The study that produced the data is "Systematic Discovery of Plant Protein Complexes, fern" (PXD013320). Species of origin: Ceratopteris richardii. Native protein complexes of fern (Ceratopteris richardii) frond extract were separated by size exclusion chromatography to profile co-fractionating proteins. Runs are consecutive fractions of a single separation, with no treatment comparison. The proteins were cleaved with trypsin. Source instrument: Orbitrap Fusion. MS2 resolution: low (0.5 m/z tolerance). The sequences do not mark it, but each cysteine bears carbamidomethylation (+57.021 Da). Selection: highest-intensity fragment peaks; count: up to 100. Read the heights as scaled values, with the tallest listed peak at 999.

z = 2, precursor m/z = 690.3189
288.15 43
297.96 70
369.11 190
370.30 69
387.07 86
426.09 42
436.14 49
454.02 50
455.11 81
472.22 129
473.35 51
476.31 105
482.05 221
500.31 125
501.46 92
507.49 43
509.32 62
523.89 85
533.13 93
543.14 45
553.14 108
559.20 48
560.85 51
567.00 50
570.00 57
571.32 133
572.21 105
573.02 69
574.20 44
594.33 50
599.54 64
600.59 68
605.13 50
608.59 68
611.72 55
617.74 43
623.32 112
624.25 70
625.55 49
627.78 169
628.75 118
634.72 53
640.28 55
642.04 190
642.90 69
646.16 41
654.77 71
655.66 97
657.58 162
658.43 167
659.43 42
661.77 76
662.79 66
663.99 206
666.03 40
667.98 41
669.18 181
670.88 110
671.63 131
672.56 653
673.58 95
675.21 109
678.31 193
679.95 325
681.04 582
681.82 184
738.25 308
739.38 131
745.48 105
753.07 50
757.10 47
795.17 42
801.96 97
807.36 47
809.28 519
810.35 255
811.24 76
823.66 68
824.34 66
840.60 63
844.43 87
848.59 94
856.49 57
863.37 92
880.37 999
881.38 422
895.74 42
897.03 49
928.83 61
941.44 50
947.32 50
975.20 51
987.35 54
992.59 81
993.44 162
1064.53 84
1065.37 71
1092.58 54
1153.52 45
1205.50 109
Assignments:
369.11 b4-H2O
370.30 b4-H2O 13C
387.07 b4
472.22 a5
476.31 y4
500.31 b5
553.14 b6-H2O
571.32 b6
623.32 y5
681.04 precursor-H2O²⁺
738.25 y6
739.38 y6 13C
809.28 y7
810.35 y7 13C
863.37 y8-NH3
880.37 y8
881.38 y8 13C
993.44 y9
1064.53 y10
1065.37 y10 13C
1205.50 b12
Match: EGEAIAADM(+15.99)GMLR
Certainty: fairly high, 95%
Close rivals: EGEAIAADMGM(+15.99)LR, very low, 5%
The site of the modification is ambiguous.
Mods: oxidation on M9 | Formula: C55H94N16O21S2 | Calculated monoisotopic mass: 1378.6221 Da | Intensity explained: 40% | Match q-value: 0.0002 | Protein match: DJ-1/PfpI domain-containing protein (KP509_32G061100, A0A8T2QU27)